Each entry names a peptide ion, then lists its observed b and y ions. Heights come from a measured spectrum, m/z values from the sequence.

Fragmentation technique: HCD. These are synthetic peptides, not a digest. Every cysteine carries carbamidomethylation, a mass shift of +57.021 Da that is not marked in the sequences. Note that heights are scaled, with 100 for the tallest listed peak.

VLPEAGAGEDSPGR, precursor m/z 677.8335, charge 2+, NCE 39
[
(416.225, 100) y(4),
(916.412, 83) y(10),
(845.375, 51) y(9),
(1045.454, 38) y(11),
(717.316, 35) y(7),
(1142.507, 29) y(12),
(329.193, 23) y(3),
(531.252, 21) y(5),
(788.353, 16) y(8),
(175.119, 13) y(1),
(660.295, 7) y(6),
(213.160, 6) b(2),
(571.757, 5) y(12)^2,
(232.140, 3) y(2)
]

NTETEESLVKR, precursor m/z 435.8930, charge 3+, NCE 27
[
(481.269, 100) y(8)^2,
(545.791, 62) y(9)^2,
(430.745, 28) y(7)^2,
(596.314, 25) y(10)^2,
(402.282, 24) y(3),
(731.441, 22) y(6),
(602.398, 21) y(5),
(216.098, 20) b(2),
(301.703, 16) y(5)^2,
(366.224, 16) y(6)^2,
(303.214, 14) y(2),
(515.366, 11) y(4),
(860.484, 11) y(7),
(175.119, 10) y(1),
(961.531, 6) y(8),
(258.187, 3) y(4)^2,
(201.645, 2) y(3)^2,
(345.140, 1) b(3)
]

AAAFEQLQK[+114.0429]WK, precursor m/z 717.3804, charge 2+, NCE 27
[
(1073.574, 100) y(7),
(944.531, 95) y(6),
(333.192, 84) y(2),
(703.389, 77) y(4),
(816.473, 73) y(5),
(214.119, 69) b(3),
(575.330, 58) y(3),
(1220.642, 49) y(8),
(646.343, 46) y(9)^2,
(147.113, 43) y(1),
(610.825, 41) y(8)^2,
(143.081, 36) b(2),
(1291.679, 27) y(9),
(731.372, 26) b(7),
(490.230, 19) b(5),
(681.862, 18) y(10)^2,
(1101.569, 18) b(9),
(361.187, 16) b(4),
(618.288, 14) b(6),
(859.431, 12) b(8),
(1287.648, 11) b(10),
(537.291, 8) y(7)^2
]

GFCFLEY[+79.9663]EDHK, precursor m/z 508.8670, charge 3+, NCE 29
[
(660.752, 100) y(9)^2,
(1013.398, 95) y(7),
(900.313, 92) y(6),
(771.271, 59) y(5),
(580.737, 53) y(8)^2,
(284.172, 52) y(2),
(507.202, 51) y(7)^2,
(205.097, 32) b(2),
(365.128, 21) b(3),
(147.113, 17) y(1),
(528.241, 15) y(4),
(450.660, 14) y(6)^2,
(386.139, 10) y(5)^2,
(399.199, 9) y(3),
(1160.466, 8) y(8),
(512.196, 3) b(4),
(142.589, 2) y(2)^2,
(200.103, 2) y(3)^2
]

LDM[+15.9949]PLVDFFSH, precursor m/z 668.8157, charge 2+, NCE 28
[
(961.478, 100) y(8),
(156.077, 55) y(1),
(376.154, 53) b(3),
(554.760, 36) y(9)^2,
(652.273, 27) y(5),
(243.109, 21) y(2),
(751.341, 19) y(6),
(229.118, 18) b(2),
(481.243, 15) y(8)^2,
(537.246, 13) y(4),
(864.425, 10) y(7),
(390.177, 5) y(3),
(473.206, 4) b(4),
(685.359, 4) b(6),
(586.291, 3) b(5)
]

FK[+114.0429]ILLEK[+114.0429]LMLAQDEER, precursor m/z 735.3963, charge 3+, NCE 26
[
(747.327, 100) y(6),
(860.411, 83) y(7),
(991.451, 72) y(8),
(729.431, 47) b(10)^2,
(676.290, 42) y(5),
(907.988, 39) y(14)^2,
(672.889, 35) b(9)^2,
(858.508, 26) b(6),
(607.369, 25) b(8)^2,
(503.298, 24) b(3),
(1104.535, 24) y(9),
(390.214, 23) b(2),
(550.827, 19) b(7)^2,
(616.382, 19) b(4),
(764.950, 19) b(11)^2,
(548.231, 18) y(4),
(851.446, 17) y(13)^2,
(673.840, 16) y(10)^2,
(738.362, 13) y(11)^2,
(794.904, 13) y(12)^2,
(1100.646, 10) b(7),
(496.229, 9) y(8)^2,
(304.162, 8) y(2),
(175.119, 7) y(1),
(433.204, 7) y(3),
(430.709, 6) y(7)^2,
(1213.730, 6) b(8),
(828.979, 5) b(12)^2,
(552.771, 3) y(9)^2,
(886.492, 3) b(13)^2,
(1029.057, 3) y(15)^2
]

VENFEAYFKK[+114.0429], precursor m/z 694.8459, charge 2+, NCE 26
[
(770.420, 100) y(5),
(899.462, 93) y(6),
(699.382, 70) y(4),
(1160.573, 61) y(8),
(229.118, 57) b(2),
(343.161, 53) b(3),
(536.319, 48) y(3),
(1046.531, 46) y(7),
(389.251, 35) y(2),
(580.790, 30) y(8)^2,
(261.156, 25) y(1),
(490.230, 21) b(4),
(645.312, 17) y(9)^2,
(619.272, 16) b(5),
(690.309, 12) b(6),
(853.373, 8) b(7),
(523.769, 6) y(7)^2,
(1000.441, 5) b(8),
(1289.616, 5) y(9),
(1128.536, 2) b(9)
]

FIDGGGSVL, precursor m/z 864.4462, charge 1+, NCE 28
[
(634.283, 100) b(7),
(733.352, 89) b(8),
(547.251, 50) b(6),
(376.187, 41) b(3),
(261.160, 36) b(2),
(604.294, 33) y(7),
(489.267, 28) y(6),
(490.230, 23) b(5),
(433.208, 22) b(4),
(231.170, 9) y(2),
(318.202, 8) y(3)
]

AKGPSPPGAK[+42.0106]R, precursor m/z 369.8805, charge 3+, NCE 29
[
(570.336, 100) y(5),
(473.283, 37) y(4),
(441.246, 21) b(5),
(334.198, 15) y(6)^2,
(285.672, 14) y(5)^2,
(175.119, 7) y(1),
(269.653, 5) b(6)^2,
(416.262, 5) y(3),
(667.389, 4) y(6),
(200.139, 3) b(2),
(538.298, 3) b(6),
(345.224, 2) y(2),
(467.261, 2) b(10)^2,
(221.126, 1) b(5)^2,
(518.799, 1) y(10)^2,
(754.421, 1) y(7)
]